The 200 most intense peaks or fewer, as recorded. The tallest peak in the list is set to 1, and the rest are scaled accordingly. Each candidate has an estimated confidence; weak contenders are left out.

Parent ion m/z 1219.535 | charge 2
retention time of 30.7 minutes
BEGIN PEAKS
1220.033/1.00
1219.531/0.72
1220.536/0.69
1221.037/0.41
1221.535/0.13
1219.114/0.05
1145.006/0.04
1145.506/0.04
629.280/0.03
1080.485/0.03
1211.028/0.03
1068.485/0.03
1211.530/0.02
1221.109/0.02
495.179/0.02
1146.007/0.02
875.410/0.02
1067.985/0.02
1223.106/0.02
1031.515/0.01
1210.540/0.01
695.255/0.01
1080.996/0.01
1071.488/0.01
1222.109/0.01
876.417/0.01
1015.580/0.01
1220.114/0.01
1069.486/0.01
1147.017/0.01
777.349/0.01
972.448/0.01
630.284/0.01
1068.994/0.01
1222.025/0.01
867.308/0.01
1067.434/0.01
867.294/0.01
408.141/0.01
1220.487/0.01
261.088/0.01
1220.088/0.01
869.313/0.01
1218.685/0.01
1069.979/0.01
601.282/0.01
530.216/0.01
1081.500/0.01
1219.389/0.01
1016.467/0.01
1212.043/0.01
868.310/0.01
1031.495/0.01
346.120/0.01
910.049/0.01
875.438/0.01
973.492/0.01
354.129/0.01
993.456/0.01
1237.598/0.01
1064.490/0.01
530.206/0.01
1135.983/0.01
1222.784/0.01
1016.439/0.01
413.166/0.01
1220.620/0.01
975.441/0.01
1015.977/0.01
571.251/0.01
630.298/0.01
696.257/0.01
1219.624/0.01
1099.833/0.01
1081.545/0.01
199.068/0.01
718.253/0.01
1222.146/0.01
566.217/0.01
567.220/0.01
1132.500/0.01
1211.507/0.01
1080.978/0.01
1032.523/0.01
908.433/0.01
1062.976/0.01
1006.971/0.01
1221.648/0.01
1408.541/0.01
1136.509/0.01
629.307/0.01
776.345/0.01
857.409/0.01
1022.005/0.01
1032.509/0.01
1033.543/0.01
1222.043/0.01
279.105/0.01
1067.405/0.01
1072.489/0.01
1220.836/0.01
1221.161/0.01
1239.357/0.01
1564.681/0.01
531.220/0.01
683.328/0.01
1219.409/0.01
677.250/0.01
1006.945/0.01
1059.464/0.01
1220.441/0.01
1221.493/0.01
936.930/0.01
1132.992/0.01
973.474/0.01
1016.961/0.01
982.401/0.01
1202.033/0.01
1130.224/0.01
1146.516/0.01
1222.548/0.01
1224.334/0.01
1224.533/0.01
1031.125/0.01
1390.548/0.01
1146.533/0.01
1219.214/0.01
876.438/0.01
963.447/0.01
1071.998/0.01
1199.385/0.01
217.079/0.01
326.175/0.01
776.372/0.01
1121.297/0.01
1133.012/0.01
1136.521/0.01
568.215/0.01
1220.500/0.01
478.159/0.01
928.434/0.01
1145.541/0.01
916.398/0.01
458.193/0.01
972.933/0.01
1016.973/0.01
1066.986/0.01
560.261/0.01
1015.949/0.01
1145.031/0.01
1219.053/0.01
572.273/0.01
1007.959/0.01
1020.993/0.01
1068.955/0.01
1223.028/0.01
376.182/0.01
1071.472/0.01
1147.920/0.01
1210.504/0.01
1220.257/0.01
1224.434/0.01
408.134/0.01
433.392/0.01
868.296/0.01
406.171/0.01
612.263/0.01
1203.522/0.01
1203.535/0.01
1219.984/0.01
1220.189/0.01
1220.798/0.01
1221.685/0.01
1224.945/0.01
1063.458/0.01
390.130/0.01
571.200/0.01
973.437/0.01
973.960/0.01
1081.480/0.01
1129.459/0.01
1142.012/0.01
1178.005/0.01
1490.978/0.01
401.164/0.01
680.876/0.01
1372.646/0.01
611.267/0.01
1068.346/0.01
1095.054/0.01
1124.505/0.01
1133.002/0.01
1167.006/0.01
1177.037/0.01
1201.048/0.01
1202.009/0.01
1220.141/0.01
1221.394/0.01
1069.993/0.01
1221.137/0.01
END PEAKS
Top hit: SSEPEVFVRPQDSIGDEASEEM
Match confidence: 0.99
Close rivals: none
Modified residues: none
Monoisotopic mass: 2437.0591 Da
Share of listed intensity explained: 56%
Backbone bonds with an ion: 16 of 21
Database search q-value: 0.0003
Protein match: Seminal vesicle secretory protein 4 (Svs4, P18419)
Location: 50-71
Taxon: Mus musculus
Observed mass: 2437.055 Da
What each peak is:
  261.088 y2-H2O
  279.105 y2
  390.130 y3-H2O
  401.164 b4
  408.141 y3
  495.179 y4
  530.206 b5
  566.217 y5
  601.282 a6
  611.267 b6-H2O
  629.280 b6
  630.284 b6 isotope
  677.250 y6-H2O
  695.255 y6
  696.257 y6 isotope
  776.345 b7
  857.409 b8-H2O
  867.308 y8
  868.310 y8 isotope
  875.410 b8
  876.417 b8 isotope
  928.434 b17-NH3 2+
  936.930 b17 2+
  963.447 b18-H2O 2+
  972.448 b18 2+
  1006.971 b19-H2O 2+
  1015.977 b19 2+
  1031.515 b9
  1032.509 b9 isotope
  1032.523 b9 isotope
  1059.464 y19-NH3 2+
  1067.434 y10
  1067.985 y19 2+
  1068.485 y19 2+ isotope
  1068.994 y19 2+ 2nd isotope
  1069.486 y19 2+ 3rd isotope
  1071.488 b20-H2O 2+
  1071.998 b20-H2O 2+ isotope
  1080.485 b20 2+
  1080.978 b20 2+ isotope
  1080.996 b20 2+ isotope
  1081.480 b20 2+ 2nd isotope
  1081.500 b20 2+ 2nd isotope
  1132.500 y20 2+
  1132.992 y20 2+ isotope
  1133.002 y20 2+ isotope
  1135.983 b21-H2O 2+
  1136.509 b21-NH3 2+
  1145.006 b21 2+
  1145.506 b21 2+ isotope
  1146.007 b21 2+ 2nd isotope
  1146.516 b21 2+ 3rd isotope
  1167.006 y21-H2O 2+
  1210.540 parent-H2O 2+
  1211.028 parent-NH3 2+
  1211.530 parent-NH3 2+ isotope
  1219.531 parent 2+
  1220.033 parent 2+ isotope
  1390.548 y13-NH3

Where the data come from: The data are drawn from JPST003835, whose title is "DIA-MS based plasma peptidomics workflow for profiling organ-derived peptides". Species of origin: Mus musculus. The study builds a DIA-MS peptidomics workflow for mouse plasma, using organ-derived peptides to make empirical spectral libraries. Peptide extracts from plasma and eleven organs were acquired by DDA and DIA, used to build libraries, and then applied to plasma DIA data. Note that the peptides were measured with no protease digestion. The measurements were made on timsTOF HT.